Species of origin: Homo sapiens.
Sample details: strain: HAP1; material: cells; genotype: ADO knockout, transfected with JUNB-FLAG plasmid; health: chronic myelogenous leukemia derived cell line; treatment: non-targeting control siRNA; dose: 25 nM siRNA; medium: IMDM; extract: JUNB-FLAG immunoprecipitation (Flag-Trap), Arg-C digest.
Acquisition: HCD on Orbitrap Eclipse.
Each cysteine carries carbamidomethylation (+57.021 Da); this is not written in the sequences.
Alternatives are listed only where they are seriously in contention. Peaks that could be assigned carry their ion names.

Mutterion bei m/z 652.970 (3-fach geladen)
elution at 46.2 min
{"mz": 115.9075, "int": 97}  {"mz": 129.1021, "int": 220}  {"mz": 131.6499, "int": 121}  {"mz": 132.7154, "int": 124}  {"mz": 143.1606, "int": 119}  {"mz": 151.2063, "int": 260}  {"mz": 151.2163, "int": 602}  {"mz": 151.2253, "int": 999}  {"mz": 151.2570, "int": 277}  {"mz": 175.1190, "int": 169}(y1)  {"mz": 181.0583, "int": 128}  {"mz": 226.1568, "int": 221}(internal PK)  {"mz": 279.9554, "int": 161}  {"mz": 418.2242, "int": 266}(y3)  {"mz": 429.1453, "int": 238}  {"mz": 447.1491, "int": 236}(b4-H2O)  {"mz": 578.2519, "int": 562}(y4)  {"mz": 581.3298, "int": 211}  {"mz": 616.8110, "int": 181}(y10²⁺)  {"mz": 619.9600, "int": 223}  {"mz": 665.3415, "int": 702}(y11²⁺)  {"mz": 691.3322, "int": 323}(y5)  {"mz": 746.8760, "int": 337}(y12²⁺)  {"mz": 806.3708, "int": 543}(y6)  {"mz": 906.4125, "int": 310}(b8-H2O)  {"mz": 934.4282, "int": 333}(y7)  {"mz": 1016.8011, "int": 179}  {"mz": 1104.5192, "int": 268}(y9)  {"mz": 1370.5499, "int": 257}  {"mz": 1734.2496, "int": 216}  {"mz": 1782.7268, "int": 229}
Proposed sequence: ESTM[Oxidation]YPKAVQDLCGWR (confidence 99%)
Formula: C84H129N23O27S2
From protein: Protein RCC2 (RCC2, Q9P258)
Location: 416-431
Observed mass: 1955.888 Da
Order not fixed by the main ion series: E1-M4, A8-V9, G14-W15